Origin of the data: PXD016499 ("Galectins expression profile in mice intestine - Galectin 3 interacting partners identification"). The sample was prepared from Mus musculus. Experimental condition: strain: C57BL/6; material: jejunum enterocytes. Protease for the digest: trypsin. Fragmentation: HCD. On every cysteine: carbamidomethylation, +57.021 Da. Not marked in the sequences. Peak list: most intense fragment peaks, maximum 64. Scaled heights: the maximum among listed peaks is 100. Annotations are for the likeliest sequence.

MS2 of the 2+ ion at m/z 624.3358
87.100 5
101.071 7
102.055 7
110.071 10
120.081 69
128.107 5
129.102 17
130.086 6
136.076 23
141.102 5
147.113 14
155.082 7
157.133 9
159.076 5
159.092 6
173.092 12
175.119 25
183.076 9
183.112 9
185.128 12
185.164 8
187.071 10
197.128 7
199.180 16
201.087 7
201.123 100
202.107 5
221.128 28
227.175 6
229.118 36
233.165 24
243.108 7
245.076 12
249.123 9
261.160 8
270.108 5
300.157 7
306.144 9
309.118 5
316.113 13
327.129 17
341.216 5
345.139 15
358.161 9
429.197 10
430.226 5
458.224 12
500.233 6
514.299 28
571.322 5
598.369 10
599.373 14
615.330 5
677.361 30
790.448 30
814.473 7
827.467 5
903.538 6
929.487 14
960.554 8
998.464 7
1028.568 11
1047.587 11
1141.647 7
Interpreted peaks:
mz,ion
102.055,imm. E
136.076,imm. Y
173.092,a2
175.119,y1
183.076,b2-H2O
201.087,b2
270.108,b3-H2O
327.129,b4-H2O
345.139,b4
458.224,b5
514.299,y4
615.330,precursor-H2O(2+)
677.361,y5
790.448,y6
903.538,y7
960.554,y8
1047.587,y9
Assignment: (ac)-ASSGLLYPLER (good)
Molecular formula: C56H90N14O18
Precursor error: +1.0 ppm
Share of listed intensity explained: 29%
Bonds covered: 7 of 10
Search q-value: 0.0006
Source protein: FACT complex subunit SSRP1 (Ssrp1, Q08943)
Position in protein: 347-357
Taxon: Mus musculus
Measured neutral mass: 1246.657 Da
Order not shown by the fragments: A1-S2, P8-E10